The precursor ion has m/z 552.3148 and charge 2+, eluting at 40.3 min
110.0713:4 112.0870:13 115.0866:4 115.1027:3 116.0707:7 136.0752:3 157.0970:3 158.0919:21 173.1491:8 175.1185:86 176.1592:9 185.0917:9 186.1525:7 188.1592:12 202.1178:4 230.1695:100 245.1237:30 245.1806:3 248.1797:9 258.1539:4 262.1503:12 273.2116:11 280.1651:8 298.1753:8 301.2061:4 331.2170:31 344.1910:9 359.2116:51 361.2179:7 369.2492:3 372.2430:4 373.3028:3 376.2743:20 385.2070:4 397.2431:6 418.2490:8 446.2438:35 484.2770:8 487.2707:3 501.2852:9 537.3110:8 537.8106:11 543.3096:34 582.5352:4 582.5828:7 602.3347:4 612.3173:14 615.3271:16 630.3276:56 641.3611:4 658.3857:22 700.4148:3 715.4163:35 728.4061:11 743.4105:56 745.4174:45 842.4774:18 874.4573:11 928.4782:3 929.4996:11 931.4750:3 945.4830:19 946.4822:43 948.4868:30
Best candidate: [TMT6plex]-ESPSLVSR
Match confidence: confident
Calculated monoisotopic mass: 1102.6185 Da
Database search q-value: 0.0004
Protein match: Ataxin-2-like protein (Atxn2l, Q7TQH0)
Observed mass: 1102.615 Da
Stretches of unproven order: P3-S4
Fragment assignments:
112.0870 immonium R-NH3
157.0970 internal-SP-CO
158.0919 y1-NH3
175.1185 y1
185.0917 internal-SP
230.1695 whole tag
245.1237 y2-NH3
262.1503 y2
280.1651 internal-PSL-H2O
298.1753 internal-PSL
331.2170 a1
344.1910 y3-NH3
359.2116 b1
361.2179 y3
385.2070 internal-SPSL
397.2431 internal-PSLV
418.2490 a2
446.2438 b2
484.2770 internal-PSLVS
543.3096 parent-H2O(2+)
602.3347 a4
612.3173 b4-H2O
630.3276 b4
641.3611 y6-NH3
658.3857 y6
715.4163 a5
743.4105 b5
745.4174 y7
842.4774 b6

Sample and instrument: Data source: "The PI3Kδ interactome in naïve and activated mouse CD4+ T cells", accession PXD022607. The sample under study is from Mus musculus. The sample: material: CD4+ T cell blasts; extract: streptavidin affinity purification; mixed: p110δ-AviTag vs control pull-down, unstimulated vs TCR-stimulated. Digestion was done with trypsin. These are HCD spectra acquired on Q Exactive Plus.